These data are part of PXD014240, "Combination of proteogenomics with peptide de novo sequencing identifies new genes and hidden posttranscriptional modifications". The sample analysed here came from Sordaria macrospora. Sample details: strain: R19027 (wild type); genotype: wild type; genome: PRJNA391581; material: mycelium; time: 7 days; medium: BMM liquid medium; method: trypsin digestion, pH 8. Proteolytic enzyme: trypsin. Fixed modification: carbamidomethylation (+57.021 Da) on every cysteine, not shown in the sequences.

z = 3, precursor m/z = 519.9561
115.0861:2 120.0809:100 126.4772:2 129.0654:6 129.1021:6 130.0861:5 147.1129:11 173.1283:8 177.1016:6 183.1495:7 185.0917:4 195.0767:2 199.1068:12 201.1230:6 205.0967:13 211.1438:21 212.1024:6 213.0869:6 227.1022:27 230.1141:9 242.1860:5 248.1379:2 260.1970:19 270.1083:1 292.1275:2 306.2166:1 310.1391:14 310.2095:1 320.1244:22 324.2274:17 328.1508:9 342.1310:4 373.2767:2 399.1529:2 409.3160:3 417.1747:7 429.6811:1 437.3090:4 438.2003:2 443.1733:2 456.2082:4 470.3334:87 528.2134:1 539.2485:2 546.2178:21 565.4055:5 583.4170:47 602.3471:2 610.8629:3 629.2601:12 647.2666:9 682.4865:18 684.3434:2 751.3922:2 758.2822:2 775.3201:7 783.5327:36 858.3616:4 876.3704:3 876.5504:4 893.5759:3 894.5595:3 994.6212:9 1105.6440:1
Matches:
1. FGDPETQTVLPLLK [confident, 99%]
Molecular formula: C72H116N16O22; Theoretical neutral mass: 1556.8450 Da; Precursor error: +0.9 ppm; Intensity explained: 94%; Bonds covered: 12 of 13; Neutral mass: 1556.846 Da; Order not shown by the fragments: F1-G2
What each peak is:
115.0861 2 none
120.0809 100 immonium F
126.4772 2 none
129.0654 6 none
129.1021 6 y1-H2O
130.0861 5 y1-NH3
147.1129 11 y1
173.1283 8 internal-TV-CO
177.1016 6 a2
183.1495 7 internal-LP-CO
185.0917 4 internal-DP-CO
195.0767 2 none
199.1068 12 internal-PE-CO
201.1230 6 internal-TV
205.0967 13 b2
211.1438 21 internal-LP
212.1024 6 internal-TQ-H2O
213.0869 6 internal-DP
227.1022 27 internal-PE
230.1141 9 internal-TQ
242.1860 5 y2-H2O
248.1379 2 none
260.1970 19 y2
270.1083 1 internal-GDP
292.1275 2 a3
306.2166 1 none
310.1391 14 internal-PET-H2O
310.2095 1 internal-VLP
320.1244 22 b3
324.2274 17 internal-LPL
328.1508 9 internal-PET
342.1310 4 internal-DPE
373.2767 2 y3
399.1529 2 internal-GDPE
409.3160 3 none
417.1747 7 b4
429.6811 1 none
437.3090 4 internal-LPLL
438.2003 2 none
443.1733 2 internal-DPET
456.2082 4 internal-PETQ
470.3334 87 y4
528.2134 1 b5-H2O
539.2485 2 none
546.2178 21 b5
565.4055 5 none
583.4170 47 y5
602.3471 2 none
610.8629 3 y11-H2O²⁺
629.2601 12 b6-H2O
647.2666 9 b6
682.4865 18 y6
684.3434 2 none
751.3922 2 none
758.2822 2 none
775.3201 7 b7
783.5327 36 y7
858.3616 4 b8-H2O
876.3704 3 b8
876.5504 4 none
893.5759 3 y8-H2O
894.5595 3 y8-NH3
994.6212 9 y9-H2O
1105.6440 1 none